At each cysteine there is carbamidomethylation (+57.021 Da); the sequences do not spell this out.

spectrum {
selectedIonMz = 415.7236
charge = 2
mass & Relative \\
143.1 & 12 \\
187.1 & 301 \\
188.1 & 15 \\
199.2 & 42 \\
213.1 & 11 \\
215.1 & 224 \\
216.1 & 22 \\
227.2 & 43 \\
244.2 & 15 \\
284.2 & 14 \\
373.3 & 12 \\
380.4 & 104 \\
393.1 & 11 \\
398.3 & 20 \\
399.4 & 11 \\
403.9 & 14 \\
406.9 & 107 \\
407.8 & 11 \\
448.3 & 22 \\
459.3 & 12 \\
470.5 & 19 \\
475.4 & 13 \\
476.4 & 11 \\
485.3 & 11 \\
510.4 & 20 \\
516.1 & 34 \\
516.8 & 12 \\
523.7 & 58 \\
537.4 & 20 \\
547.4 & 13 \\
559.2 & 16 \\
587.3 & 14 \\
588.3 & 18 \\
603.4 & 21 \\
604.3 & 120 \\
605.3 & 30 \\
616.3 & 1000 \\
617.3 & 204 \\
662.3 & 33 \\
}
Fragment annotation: 616.3 = y5 | 215.1 = b2 | 227.2 = y2-NH3 | 187.1 = a2 | 406.9 = p-H2O^2 | 617.3 = y5+i
Best match: TIGWEPK, probability 95%
PTMs: none; Theoretical neutral mass: 829.4334 Da; Error: -0.9 ppm; From protein: Complement C1q tumor necrosis factor-related protein 3 (CGI_10000983, K1Q2A5); Protein positions: 237-243; Species: Magallana gigas; Observed mass: 829.433 Da

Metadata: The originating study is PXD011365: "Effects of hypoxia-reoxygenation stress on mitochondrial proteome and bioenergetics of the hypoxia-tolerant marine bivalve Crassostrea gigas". In terms of species, the sample is from Magallana gigas. Recorded for this sample: material: gill mitochondria; extract: phosphoprotein-enriched mitochondrial proteins. The enzyme used for digestion was trypsin. The fragment scans are low resolution (about ±0.5 m/z).